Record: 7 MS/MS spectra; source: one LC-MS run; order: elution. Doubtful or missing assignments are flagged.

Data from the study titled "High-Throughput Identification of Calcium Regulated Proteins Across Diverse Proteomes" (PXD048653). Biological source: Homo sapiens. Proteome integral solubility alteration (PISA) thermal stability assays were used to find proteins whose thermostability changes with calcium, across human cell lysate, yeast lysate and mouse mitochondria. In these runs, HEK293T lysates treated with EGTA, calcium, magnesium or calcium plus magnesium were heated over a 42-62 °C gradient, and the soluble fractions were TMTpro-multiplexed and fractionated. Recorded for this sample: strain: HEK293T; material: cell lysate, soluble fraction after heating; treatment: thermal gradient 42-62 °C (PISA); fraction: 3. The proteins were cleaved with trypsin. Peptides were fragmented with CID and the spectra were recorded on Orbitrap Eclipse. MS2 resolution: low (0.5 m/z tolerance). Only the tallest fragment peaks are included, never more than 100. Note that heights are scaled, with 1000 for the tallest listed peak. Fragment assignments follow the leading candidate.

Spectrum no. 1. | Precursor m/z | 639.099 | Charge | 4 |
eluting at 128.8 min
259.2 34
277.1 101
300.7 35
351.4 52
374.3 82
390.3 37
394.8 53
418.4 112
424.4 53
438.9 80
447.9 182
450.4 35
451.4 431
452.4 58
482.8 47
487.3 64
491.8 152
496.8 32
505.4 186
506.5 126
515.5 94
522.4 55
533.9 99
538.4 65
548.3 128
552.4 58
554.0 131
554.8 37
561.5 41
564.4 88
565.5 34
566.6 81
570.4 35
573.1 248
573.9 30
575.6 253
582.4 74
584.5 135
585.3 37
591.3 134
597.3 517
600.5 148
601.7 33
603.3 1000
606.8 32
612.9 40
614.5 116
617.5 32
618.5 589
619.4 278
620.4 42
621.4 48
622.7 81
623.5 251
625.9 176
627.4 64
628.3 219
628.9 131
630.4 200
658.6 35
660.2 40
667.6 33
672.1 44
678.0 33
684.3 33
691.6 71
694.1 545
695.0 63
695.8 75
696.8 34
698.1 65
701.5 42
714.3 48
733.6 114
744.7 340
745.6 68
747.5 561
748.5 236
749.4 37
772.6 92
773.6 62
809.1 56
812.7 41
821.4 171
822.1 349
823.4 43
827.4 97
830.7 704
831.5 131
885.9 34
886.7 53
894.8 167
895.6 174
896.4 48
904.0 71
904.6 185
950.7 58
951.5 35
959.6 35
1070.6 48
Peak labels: {"a1": 390.3, "b1": 418.4, "y1": 451.4, "y1 isotope": 452.4, "b2": 505.4, "y6 2+": 515.5, "y12 3+": 554.0, "y2": 564.4, "y2 isotope": 565.5, "y7 2+": 573.1, "b8 2+": 584.5, "b3-H2O": 600.5, "y13 3+": 603.3, "b3": 618.5, "b3 isotope": 619.4, "y9 2+": 694.1, "y3": 701.5, "y10 2+": 744.7, "b4": 747.5, "b4 isotope": 748.5, "y12 2+": 830.7}
Call: (+304.21)-ISIEM(+15.99)N(+0.98)GTLEDQLSHLK(+304.21)
How sure: probable, 90%
Chemical formula: C98[13C]14H187N23[15N]4O37S | Calculated mass: 2552.3653 Da | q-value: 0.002 | Measured neutral mass: 2552.367 Da

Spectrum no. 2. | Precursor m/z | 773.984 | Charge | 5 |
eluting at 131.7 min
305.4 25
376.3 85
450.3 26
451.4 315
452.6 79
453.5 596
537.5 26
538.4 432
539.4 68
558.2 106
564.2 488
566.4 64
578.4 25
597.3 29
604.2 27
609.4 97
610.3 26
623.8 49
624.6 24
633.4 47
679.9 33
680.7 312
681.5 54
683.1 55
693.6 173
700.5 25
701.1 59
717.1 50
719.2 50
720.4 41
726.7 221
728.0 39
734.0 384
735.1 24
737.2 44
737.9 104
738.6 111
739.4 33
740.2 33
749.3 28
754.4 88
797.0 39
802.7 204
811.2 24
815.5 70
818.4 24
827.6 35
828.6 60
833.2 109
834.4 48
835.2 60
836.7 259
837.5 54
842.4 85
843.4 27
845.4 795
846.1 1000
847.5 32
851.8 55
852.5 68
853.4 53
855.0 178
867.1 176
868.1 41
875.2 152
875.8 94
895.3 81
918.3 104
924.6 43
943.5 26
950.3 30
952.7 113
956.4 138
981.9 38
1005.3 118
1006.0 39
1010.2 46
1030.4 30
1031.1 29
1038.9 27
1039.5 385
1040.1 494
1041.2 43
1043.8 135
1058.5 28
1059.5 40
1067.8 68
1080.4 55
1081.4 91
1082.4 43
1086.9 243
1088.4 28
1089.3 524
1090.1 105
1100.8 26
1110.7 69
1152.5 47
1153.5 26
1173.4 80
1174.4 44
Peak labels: {"b1": 376.3, "y1": 451.4, "b3 2+": 453.5, "y2": 538.4, "y2 isotope": 539.4, "y3": 609.4, "y3 isotope": 610.3, "b7 2+": 680.7, "b8 2+": 737.9, "y4": 738.6, "y4 isotope": 739.4, "b9 2+": 802.7, "y12 2+": 845.4, "b10 2+": 867.1, "y13 2+": 895.3, "y14 2+": 952.7, "y15 2+": 1010.2, "b13 2+": 1039.5, "b14 2+": 1089.3}
Call: (+304.21)-APK(+304.21)PEDIDEEDDDVPDLVENFDEASK(+304.21) with a sodium ion in place of a proton (+21.982 Da); the site is not settled
How sure: probable, 90%
Measured neutral mass: 3864.884 Da

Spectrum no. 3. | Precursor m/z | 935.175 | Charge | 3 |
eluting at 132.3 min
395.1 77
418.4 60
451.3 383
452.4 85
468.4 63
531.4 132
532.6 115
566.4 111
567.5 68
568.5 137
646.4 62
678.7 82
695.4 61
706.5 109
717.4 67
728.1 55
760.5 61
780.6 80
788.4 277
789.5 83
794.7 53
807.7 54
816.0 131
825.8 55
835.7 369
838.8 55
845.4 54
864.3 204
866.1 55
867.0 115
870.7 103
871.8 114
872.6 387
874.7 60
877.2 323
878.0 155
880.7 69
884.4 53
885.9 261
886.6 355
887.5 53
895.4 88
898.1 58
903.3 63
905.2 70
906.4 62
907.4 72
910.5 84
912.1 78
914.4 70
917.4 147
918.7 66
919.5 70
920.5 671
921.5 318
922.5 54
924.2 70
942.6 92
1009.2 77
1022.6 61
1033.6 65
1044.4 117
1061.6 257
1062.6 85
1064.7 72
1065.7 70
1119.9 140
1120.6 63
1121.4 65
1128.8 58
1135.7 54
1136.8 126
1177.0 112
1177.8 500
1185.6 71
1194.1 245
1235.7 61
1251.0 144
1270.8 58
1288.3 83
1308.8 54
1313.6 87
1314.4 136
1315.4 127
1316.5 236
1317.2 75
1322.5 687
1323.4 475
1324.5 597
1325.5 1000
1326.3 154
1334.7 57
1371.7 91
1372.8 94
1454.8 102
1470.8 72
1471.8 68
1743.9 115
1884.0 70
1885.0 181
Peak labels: no ion series assigned
Call: no confident match
Measured neutral mass: 2802.503 Da

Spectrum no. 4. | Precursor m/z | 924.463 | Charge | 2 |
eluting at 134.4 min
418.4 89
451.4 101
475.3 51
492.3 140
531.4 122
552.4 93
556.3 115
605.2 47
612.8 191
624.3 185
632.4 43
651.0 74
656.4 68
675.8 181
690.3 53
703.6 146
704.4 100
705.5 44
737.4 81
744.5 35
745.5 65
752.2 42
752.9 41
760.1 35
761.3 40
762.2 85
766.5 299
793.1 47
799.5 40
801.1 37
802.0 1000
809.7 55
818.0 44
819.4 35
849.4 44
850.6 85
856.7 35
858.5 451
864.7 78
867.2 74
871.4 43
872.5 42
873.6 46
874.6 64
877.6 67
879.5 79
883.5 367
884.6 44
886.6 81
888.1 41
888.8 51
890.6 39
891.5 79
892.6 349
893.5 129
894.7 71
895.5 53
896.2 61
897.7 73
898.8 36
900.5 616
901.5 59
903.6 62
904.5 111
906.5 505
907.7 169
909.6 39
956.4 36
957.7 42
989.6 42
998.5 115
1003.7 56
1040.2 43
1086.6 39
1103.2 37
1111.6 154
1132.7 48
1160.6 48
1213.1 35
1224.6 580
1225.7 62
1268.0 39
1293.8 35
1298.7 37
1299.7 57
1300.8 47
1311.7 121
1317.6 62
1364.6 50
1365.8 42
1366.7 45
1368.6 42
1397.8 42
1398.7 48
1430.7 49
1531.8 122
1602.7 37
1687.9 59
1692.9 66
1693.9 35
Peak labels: {"a2": 492.3, "y6": 624.3, "y7": 737.4, "b5-H2O": 849.4, "y8": 850.6, "b6": 998.5, "b7": 1111.6, "b8": 1224.6, "b8 isotope": 1225.7, "b9": 1311.7, "b10": 1368.6, "b11": 1531.8, "b12": 1602.7, "a13": 1687.9}
Call: (+304.21)-SQMESMLISGYALN
How sure: probable, 90%
Chemical formula: C73[13C]7H131N17[15N]2O26S2 | Calculated mass: 1846.9130 Da | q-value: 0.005 | Measured neutral mass: 1846.911 Da

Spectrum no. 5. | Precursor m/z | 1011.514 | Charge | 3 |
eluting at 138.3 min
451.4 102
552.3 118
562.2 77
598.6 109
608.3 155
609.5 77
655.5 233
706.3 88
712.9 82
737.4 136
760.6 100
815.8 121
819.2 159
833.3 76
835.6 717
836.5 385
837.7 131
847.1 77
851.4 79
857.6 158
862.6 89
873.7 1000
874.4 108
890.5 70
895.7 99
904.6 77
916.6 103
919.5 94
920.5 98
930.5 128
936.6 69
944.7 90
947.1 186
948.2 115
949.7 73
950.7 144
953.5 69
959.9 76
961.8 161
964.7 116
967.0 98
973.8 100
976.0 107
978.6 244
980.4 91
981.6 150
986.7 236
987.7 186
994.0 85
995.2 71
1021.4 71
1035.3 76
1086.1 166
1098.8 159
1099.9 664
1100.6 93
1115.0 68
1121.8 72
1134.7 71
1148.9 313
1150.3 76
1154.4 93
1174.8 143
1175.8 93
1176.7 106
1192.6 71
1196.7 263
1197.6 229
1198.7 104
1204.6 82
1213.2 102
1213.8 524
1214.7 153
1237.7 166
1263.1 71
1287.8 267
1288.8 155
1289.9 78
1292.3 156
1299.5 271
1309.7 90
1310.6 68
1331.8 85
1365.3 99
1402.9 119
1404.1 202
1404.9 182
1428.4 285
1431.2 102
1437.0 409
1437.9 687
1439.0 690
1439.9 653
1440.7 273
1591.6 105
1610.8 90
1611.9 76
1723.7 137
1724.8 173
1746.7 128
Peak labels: {"y1": 451.4, "y2": 552.3, "b3": 608.3, "b3 isotope": 609.5, "y9 2+ or b10 2+": 655.5, "b4": 737.4, "y5": 835.6, "y5 isotope": 836.5, "b6": 851.4, "y13 2+ or b14 2+": 862.6, "b7": 980.4, "y6": 986.7, "y6 isotope": 987.7, "b18 2+ or y7": 1099.9, "y19 2+": 1148.9, "b9 or y8": 1196.7, "y20 2+": 1213.2, "y22 2+": 1299.5, "b10 or y9": 1309.7, "y12": 1610.8, "y12 isotope": 1611.9, "b14": 1723.7, "b14 isotope": 1724.8}
Call: (+304.21)-MGDEGGESELLGEDLPLEPSVTK(+304.21) with a sodium ion in place of a proton (+21.982 Da) (unlocalised)
How sure: probable, 90%
Measured neutral mass: 3031.520 Da

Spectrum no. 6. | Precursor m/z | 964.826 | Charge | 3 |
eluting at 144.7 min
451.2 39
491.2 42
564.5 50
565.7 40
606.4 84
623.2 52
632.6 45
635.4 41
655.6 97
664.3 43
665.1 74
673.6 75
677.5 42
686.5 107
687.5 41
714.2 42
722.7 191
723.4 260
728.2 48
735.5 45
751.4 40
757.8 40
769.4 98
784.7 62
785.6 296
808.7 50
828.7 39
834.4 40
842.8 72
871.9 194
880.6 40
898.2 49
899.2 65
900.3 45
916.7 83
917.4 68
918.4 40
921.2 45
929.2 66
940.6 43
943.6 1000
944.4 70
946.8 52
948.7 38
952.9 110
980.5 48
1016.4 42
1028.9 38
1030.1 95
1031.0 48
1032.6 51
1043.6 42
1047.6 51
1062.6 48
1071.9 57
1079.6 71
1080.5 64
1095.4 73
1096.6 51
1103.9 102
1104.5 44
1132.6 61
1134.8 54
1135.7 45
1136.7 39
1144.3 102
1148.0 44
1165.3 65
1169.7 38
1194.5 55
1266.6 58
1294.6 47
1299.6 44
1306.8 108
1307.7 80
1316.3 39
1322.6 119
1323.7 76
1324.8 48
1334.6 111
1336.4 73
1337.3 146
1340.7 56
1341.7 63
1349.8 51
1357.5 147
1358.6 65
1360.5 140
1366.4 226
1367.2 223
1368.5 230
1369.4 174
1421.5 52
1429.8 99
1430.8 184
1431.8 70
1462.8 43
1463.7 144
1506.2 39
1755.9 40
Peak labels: {"b1": 491.2, "b2": 606.4, "y6": 686.5, "y6 isotope": 687.5, "b3": 735.5, "b8 2+": 785.6, "y8": 980.5, "y16 2+": 1079.6, "b13 2+": 1103.9, "y17 2+": 1144.3, "b17 2+": 1316.3}
Call: (+304.21)-WDETK(+304.21)GEDN(+0.98)IDFM(+15.99)PTILSR
How sure: favoured, 75%
Measured neutral mass: 2891.456 Da

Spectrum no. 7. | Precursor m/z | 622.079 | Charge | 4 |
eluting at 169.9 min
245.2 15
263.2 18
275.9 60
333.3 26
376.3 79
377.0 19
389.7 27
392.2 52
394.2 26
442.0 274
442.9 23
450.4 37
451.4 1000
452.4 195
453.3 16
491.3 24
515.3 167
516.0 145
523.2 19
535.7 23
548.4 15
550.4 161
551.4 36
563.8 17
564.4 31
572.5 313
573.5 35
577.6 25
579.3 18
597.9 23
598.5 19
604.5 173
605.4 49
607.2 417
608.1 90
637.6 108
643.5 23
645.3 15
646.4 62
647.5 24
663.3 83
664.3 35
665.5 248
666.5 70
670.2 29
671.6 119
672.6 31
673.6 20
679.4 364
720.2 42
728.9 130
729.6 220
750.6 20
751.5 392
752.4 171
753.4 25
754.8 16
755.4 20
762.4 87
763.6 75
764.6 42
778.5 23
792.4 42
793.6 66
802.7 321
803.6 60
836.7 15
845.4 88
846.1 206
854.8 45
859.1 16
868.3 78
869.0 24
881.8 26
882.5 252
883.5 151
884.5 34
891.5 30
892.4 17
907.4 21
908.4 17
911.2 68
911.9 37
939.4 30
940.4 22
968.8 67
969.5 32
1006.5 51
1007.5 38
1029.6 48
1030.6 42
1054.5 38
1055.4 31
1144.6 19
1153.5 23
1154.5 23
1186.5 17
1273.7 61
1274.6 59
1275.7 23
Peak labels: {"y3 2+": 333.3, "b1": 376.3, "b5 2+": 442.0, "y1": 451.4, "y1 isotope": 452.4, "b2": 491.3, "y2": 550.4, "y2 isotope": 551.4, "b3": 604.5, "b3 isotope": 605.4, "y8 2+": 607.2, "b8 2+": 637.6, "y3": 665.5, "y3 isotope": 666.5, "y9 2+": 671.6, "y10 2+": 728.9, "b10 2+": 729.6, "b4": 751.5, "b4 isotope": 752.4, "y4": 778.5, "y11 2+": 802.7, "b12-H2O 2+": 845.4, "b5": 882.5, "b5 isotope": 883.5, "b6": 1029.6, "b7": 1144.6, "b8": 1273.7, "b8 isotope": 1274.6}
Call: (+304.21)-ADIFMFDEPSSYLDVK(+304.21)
How sure: probable, 90%
Chemical formula: C102[13C]14H175N19[15N]4O34S | Calculated mass: 2484.2744 Da | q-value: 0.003 | Measured neutral mass: 2484.287 Da